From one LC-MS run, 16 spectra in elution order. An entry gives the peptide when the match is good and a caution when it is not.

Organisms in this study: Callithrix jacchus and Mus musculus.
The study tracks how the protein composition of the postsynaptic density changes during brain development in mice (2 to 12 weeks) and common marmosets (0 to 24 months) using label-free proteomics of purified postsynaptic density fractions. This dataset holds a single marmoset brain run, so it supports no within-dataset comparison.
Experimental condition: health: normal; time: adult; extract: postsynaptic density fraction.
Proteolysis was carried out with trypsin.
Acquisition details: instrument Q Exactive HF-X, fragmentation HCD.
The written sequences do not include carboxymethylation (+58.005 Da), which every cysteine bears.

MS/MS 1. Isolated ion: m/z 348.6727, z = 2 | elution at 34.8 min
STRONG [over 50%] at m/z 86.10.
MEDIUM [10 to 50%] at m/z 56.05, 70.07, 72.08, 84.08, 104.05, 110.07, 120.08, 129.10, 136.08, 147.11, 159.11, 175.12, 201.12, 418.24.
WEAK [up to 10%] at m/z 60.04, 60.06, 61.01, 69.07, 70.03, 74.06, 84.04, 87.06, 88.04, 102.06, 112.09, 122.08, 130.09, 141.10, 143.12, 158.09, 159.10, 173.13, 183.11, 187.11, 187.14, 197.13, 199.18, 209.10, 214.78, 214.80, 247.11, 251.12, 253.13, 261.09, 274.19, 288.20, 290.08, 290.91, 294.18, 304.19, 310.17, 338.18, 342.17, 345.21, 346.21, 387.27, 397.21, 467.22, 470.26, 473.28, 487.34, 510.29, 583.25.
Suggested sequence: none found
Observed mass: 695.331 Da

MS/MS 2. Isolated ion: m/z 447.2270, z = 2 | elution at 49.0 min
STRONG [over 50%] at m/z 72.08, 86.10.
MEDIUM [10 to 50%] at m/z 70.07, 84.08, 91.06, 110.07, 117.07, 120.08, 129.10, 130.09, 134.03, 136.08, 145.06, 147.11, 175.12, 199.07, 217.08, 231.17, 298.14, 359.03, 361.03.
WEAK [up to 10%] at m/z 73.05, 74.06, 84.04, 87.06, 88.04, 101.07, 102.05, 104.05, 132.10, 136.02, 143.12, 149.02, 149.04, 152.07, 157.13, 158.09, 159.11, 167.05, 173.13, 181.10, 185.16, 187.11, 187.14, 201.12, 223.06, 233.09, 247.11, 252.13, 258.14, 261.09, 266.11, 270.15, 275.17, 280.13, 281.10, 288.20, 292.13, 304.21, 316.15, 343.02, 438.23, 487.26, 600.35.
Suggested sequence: no peptide assigned
Observed mass: 892.439 Da

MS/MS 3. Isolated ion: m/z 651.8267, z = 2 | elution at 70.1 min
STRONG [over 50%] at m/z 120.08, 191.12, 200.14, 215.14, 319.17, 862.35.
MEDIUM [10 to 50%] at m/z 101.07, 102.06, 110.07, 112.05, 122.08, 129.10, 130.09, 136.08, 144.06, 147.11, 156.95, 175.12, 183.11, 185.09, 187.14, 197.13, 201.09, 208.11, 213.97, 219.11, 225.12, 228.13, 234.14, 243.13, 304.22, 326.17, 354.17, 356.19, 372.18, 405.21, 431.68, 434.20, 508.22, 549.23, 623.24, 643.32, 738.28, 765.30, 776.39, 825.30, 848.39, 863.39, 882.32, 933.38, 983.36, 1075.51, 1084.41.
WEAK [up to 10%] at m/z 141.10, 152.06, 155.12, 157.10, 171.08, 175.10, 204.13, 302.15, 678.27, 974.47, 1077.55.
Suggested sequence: NIQVSHQDFSK
Estimated confidence: 60%
Observed mass: 1301.639 Da
Fragment annotation: Imm-Q = 101.07, Imm-H = 110.07, Imm-F = 120.08, y1-H2O = 129.10, y1-NH3 = 130.09, y1 = 147.11, a2 = 200.14, b2 = 228.13, y2 = 234.14, b3 = 356.19, y6-H2O++ = 372.18, y7 = 848.39, y9 = 1075.51

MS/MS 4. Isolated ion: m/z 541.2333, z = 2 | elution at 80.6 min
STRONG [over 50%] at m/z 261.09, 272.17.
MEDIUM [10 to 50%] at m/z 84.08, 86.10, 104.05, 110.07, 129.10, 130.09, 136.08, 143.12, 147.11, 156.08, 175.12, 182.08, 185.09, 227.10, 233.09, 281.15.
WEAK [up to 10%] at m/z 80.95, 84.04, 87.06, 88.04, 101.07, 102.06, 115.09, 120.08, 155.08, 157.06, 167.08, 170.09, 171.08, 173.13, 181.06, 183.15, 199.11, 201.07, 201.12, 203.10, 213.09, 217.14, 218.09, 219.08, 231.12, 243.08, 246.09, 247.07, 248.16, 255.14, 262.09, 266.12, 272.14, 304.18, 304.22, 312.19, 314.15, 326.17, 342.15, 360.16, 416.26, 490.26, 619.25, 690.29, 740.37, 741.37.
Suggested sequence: unknown
Observed mass: 1080.452 Da

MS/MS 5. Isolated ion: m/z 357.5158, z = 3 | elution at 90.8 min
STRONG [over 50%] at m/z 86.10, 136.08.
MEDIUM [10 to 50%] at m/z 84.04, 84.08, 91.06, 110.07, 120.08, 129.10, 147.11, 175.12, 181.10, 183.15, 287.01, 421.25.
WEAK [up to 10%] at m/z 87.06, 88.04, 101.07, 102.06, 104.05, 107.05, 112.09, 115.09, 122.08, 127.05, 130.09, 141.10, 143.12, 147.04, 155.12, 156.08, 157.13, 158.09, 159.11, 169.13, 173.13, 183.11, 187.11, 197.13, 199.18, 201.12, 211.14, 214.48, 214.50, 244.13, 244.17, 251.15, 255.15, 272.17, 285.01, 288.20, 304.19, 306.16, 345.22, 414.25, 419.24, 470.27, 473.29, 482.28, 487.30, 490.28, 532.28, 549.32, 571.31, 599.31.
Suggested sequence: KDSYSALMR
Estimated confidence: 65%
Observed mass: 1069.526 Da
Fragment annotation: Imm-K-NH3 = 84.08, Imm-L/I = 86.10, Imm-D = 88.04, Imm-M = 104.05, Imm-R-NH3 = 112.09, Imm-Y = 136.08, y1-NH3 = 158.09, y1 = 175.12, b2 = 244.13, y2 = 306.16, y3 = 419.24, y4 = 490.28

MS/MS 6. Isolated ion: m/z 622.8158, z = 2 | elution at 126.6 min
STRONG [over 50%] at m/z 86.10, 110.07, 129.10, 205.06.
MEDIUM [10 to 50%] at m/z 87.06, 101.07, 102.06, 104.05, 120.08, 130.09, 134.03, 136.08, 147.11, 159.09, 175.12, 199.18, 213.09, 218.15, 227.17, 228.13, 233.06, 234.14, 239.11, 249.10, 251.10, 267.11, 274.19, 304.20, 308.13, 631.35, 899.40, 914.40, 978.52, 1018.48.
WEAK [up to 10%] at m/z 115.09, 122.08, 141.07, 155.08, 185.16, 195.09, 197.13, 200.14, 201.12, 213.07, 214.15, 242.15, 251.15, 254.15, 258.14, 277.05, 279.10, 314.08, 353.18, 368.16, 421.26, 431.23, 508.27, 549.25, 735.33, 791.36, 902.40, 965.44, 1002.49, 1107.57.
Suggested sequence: HETLTSMNLAK
Estimated confidence: 85%
PTMs: none
Error: -4.8 ppm
From protein: Protein FAM162A (FAM162A, F6VDN6)
Organism: Callithrix jacchus
Observed mass: 1243.617 Da
Fragment annotation: Imm-L/I = 86.10, Imm-N = 87.06, Imm-E = 102.06, Imm-M = 104.05, Imm-H = 110.07, y1-H2O = 129.10, y1-NH3 = 130.09, y1 = 147.11, y2-H2O = 200.14, y2-NH3 = 201.12, y2 = 218.15, a2 = 239.11, b2-H2O = 249.10, b2 = 267.11, b3 = 368.16, b8 = 914.40, y9 = 978.52, y10 = 1107.57

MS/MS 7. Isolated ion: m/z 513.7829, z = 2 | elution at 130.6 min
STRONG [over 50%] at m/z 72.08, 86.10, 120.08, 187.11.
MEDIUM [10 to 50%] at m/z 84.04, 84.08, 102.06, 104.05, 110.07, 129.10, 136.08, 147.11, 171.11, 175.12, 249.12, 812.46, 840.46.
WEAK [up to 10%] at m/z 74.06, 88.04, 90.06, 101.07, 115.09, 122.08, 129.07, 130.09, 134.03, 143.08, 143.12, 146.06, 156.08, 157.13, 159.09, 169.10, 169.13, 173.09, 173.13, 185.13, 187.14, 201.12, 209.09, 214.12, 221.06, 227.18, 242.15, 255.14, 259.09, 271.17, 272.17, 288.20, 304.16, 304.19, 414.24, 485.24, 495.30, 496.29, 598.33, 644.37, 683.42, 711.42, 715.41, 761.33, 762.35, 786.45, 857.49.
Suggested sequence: VSEILYFR
Estimated confidence: 60%
Observed mass: 1025.551 Da
Fragment annotation: Imm-V = 72.08, Imm-E-H2O = 84.04, Imm-L/I = 86.10, Imm-E = 102.06, Imm-F = 120.08, Imm-Y = 136.08, b2-H2O = 169.10, y1 = 175.12, b2 = 187.11, internal IL = 227.18, y3 = 485.24, y4 = 598.33, y5 = 711.42, y6 = 840.46

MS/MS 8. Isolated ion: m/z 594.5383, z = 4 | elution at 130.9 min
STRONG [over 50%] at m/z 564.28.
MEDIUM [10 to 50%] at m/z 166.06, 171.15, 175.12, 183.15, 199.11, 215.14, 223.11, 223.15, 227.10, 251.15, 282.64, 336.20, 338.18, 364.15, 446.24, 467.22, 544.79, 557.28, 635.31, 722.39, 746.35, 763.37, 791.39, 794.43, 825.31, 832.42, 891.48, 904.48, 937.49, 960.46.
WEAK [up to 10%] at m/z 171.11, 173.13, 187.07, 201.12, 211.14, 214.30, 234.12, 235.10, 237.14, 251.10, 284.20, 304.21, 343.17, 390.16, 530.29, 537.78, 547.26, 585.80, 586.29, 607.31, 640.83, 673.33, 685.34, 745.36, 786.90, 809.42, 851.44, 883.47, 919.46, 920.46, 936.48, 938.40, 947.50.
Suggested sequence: no peptide assigned
Observed mass: 2374.124 Da

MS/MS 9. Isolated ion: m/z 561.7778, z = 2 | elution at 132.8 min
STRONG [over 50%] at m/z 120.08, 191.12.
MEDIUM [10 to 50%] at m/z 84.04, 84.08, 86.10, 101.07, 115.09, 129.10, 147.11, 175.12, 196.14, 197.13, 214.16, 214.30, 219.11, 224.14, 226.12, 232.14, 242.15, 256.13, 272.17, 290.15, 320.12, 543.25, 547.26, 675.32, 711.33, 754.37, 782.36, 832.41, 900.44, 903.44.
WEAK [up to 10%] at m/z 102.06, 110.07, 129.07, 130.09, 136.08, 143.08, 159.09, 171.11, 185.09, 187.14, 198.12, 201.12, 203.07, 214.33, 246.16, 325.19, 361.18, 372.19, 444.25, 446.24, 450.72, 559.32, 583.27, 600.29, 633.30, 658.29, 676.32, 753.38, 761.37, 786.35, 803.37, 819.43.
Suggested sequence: SDTPYLAEAR
Estimated confidence: 75%
Other candidates: AFAAQEDLEK isolated at M+1 (10%)
Observed mass: 1121.541 Da
Fragment annotation, assuming the first: Imm-E-H2O = 84.04, Imm-L/I = 86.10, Imm-E = 102.06, Imm-Y = 136.08, y1 = 175.12, b2 = 203.07, y2 = 246.16, y4 = 446.24, y5 = 559.32, y7 = 819.43

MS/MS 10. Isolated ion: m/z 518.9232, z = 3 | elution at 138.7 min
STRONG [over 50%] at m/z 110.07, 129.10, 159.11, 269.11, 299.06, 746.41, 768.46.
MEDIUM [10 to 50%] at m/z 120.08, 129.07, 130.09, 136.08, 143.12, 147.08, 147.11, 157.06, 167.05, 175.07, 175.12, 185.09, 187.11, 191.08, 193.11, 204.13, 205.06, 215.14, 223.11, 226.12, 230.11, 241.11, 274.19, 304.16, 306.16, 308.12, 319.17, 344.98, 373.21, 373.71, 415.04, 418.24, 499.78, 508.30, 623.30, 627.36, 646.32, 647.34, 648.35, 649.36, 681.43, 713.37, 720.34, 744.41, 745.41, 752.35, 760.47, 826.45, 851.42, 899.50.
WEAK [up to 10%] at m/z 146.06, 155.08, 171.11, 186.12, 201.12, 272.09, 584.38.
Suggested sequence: unidentified
Observed mass: 1553.748 Da

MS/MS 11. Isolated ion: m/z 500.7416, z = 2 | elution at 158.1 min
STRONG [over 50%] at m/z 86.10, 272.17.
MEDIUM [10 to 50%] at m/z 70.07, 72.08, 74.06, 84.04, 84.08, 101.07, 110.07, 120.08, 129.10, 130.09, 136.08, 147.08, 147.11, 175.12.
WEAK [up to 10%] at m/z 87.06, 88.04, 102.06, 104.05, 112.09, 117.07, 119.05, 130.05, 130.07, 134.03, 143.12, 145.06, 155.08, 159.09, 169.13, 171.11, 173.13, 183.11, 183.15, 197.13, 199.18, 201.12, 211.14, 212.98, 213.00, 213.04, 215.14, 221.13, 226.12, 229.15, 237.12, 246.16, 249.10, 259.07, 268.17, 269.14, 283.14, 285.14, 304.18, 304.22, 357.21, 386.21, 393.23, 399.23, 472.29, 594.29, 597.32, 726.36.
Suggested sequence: no peptide assigned
Observed mass: 999.469 Da

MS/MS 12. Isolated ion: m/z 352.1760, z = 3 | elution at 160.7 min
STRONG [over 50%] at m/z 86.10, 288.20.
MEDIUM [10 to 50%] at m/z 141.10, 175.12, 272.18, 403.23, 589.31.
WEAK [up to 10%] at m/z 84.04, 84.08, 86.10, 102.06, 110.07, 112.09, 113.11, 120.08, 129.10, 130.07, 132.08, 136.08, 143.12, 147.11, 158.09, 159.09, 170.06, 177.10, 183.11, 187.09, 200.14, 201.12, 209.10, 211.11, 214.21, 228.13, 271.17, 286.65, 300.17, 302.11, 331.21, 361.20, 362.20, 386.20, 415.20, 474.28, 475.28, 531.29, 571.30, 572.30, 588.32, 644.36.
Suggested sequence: no peptide assigned
Observed mass: 1053.506 Da

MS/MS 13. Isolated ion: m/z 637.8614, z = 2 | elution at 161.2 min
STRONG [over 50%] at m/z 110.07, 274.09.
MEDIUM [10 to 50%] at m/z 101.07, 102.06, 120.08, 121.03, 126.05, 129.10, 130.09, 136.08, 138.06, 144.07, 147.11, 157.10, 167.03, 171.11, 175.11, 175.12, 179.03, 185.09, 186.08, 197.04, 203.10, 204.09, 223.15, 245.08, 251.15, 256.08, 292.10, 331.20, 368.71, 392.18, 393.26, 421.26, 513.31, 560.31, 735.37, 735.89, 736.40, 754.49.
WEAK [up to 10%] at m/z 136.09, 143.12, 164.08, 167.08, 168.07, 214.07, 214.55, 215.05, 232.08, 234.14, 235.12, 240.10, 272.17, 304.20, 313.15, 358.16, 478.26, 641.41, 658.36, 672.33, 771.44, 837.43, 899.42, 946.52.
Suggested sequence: EDLYLKPIQR
Estimated confidence: 70%
Observed mass: 1273.708 Da
Fragment annotation: Imm-Q = 101.07, a1 = 102.06, Imm-Y = 136.08, y1 = 175.12, b2 = 245.08, b3 = 358.16, b8-NH3++ = 478.26, y4 = 513.31, y5 = 641.41, y6 = 754.49

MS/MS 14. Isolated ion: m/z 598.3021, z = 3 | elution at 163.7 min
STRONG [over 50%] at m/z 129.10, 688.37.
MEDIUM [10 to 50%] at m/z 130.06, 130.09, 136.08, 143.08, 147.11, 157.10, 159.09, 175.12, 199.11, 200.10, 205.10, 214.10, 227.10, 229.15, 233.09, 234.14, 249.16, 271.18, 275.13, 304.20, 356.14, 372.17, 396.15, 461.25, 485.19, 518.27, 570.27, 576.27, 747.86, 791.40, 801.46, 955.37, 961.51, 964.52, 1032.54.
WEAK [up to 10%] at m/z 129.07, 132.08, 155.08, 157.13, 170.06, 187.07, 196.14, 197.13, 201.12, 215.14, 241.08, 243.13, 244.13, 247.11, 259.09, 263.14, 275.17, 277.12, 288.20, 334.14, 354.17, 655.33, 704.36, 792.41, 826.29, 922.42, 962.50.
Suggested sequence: no peptide assigned
Observed mass: 1791.884 Da

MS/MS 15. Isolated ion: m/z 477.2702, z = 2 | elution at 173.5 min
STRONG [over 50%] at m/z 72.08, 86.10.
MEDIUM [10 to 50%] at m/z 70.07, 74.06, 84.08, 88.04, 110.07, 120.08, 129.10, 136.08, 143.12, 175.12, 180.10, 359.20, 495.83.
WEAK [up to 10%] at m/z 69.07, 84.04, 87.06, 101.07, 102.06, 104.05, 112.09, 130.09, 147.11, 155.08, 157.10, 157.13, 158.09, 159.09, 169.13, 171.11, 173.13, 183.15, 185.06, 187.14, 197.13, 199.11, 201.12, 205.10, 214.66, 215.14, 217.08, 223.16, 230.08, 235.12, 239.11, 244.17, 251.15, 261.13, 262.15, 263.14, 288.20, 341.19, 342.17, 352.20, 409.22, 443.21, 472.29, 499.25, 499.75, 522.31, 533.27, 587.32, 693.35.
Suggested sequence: no peptide assigned
Observed mass: 952.526 Da

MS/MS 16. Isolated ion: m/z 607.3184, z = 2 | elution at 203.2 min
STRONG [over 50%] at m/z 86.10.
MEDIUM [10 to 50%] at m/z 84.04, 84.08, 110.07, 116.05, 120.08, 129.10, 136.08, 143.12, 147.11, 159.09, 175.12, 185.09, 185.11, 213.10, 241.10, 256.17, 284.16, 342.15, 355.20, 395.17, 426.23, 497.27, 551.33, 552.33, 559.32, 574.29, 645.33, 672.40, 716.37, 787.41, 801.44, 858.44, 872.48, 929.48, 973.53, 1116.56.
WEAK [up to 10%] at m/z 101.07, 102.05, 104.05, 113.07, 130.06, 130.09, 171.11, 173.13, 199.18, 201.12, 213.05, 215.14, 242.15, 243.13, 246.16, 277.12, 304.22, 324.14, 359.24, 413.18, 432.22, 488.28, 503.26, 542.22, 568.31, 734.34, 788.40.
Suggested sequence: unidentified
Observed mass: 1212.622 Da